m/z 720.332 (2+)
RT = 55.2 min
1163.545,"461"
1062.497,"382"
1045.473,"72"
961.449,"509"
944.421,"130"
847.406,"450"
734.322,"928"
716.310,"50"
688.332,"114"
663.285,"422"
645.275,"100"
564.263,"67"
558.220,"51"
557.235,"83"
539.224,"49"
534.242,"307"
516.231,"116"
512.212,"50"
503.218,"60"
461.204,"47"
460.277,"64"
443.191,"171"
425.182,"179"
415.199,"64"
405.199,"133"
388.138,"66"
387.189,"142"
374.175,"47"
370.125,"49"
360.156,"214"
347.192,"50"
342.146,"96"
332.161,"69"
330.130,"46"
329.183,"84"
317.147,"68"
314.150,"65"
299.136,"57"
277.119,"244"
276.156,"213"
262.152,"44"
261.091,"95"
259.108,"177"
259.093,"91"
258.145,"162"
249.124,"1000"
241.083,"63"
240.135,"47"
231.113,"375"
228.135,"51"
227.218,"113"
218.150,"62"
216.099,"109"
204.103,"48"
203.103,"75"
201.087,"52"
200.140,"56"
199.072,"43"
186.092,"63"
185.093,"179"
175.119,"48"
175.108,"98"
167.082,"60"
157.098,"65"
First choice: EFTTNLAEEEEK [99%]
Chemical formula: C61H94N14O26
Explained intensity: 78%
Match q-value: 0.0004
Observed mass: 1438.649 Da
Termini: one end was not made by the enzyme
Residues the ladder does not order: E1-F2, E11-K12
Ions assigned: [(276.16, "y2"), (405.20, "y3"), (534.24, "y4"), (663.29, "y5"), (734.32, "y6"), (847.41, "y7"), (961.45, "y8"), (1062.50, "y9"), (1163.55, "y10"), (277.12, "b2"), (258.15, "y2-H2O"), (387.19, "y3-H2O"), (516.23, "y4-H2O"), (645.28, "y5-H2O"), (716.31, "y6-H2O"), (415.20, "y7-H2O(2+)"), (944.42, "y8-NH3"), (1045.47, "y9-NH3"), (259.11, "b2-H2O"), (360.16, "b3-H2O"), (461.20, "b4-H2O"), (688.33, "b6-H2O"), (249.12, "a2"), (175.11, "int. TT-CO"), (185.09, "int. TT-H2O"), (200.14, "int. NL-CO"), (201.09, "int. AE"), (203.10, "int. TT"), (216.10, "int. TN"), (228.14, "int. NL"), (241.08, "int. EE-H2O"), (259.09, "int. EE"), (299.14, "int. TTN-H2O"), (317.15, "int. TTN"), (329.18, "int. TNL"), (330.13, "int. AEE"), (370.13, "int. EEE-H2O"), (388.14, "int. EEE")]

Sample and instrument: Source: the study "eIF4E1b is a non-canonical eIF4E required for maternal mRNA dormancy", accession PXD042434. The sample under study is from Danio rerio. The digestion used trypsin. Fragmented by HCD.